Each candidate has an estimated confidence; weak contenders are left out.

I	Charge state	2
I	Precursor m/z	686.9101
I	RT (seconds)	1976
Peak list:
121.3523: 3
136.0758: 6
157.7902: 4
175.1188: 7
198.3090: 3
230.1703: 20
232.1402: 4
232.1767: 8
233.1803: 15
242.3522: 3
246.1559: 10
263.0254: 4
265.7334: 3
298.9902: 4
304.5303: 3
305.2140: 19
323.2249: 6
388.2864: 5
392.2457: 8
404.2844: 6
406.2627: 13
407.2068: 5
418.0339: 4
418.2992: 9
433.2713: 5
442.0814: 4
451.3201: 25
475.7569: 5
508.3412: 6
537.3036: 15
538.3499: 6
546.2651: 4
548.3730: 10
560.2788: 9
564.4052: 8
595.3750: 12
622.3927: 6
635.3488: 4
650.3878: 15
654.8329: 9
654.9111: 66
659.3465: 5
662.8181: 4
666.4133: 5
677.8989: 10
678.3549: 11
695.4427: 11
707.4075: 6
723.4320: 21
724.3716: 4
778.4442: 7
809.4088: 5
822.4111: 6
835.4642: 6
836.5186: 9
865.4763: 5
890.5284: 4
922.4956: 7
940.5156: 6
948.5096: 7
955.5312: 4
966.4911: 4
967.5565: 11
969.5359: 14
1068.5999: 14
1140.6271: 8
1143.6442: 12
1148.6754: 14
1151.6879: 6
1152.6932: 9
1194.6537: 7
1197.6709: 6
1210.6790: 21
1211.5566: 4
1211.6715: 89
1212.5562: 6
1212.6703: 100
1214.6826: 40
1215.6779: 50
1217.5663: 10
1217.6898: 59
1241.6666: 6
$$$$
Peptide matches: {"[TMTpro]-TMIGAGSK[TMTpro]": "99%"}
Theoretical neutral mass: 1371.8041 Da
Precursor mass error: +1.1 ppm
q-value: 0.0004
Peak assignments:
ion	m/z
y(1)	451.32
y(2)	538.35
y(3)	595.38
y(4)	666.41
y(5)	723.43
y(6)	836.52
y(7)	967.56
b(1)	406.26
b(2)	537.30
b(3)	650.39
b(4)	707.41
b(5)	778.44
b(6)	835.46
b(7)	922.50
a(3)	622.39
prec-H2O^2	677.90
cleaved tag	305.21

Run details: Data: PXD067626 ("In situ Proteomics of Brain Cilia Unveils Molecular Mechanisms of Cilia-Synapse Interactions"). The specimen is from Mus musculus. Sample conditions: extract: streptavidin-enriched biotinylated proteins; fraction: fraction 9. Proteins were digested with trypsin. Ion dissociation was performed by HCD.